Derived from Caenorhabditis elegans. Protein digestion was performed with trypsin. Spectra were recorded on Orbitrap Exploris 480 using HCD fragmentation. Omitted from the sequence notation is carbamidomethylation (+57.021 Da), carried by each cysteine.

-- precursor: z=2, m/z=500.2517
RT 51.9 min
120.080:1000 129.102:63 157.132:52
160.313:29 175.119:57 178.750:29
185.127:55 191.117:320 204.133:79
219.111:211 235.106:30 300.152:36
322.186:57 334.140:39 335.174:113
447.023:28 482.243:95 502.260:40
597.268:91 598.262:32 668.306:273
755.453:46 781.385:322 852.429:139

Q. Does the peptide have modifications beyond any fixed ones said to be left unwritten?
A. None.

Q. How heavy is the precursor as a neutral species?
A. Subtract 1.00728 from the m/z and multiply the result by 2: 998.489 Da.

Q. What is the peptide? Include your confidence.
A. FALADFMGK, 0.99

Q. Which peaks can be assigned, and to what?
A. immonium F = 120.080, y1-H2O = 129.102, int(AL-CO) = 157.132, int(AL) = 185.127, a2 = 191.117, y2 = 204.133, b2 = 219.111, int(LAD) = 300.152, int(ADF) = 334.140, y3 = 335.174, y4 = 482.243, y5 = 597.268, y6 = 668.306, y7 = 781.385, y8 = 852.429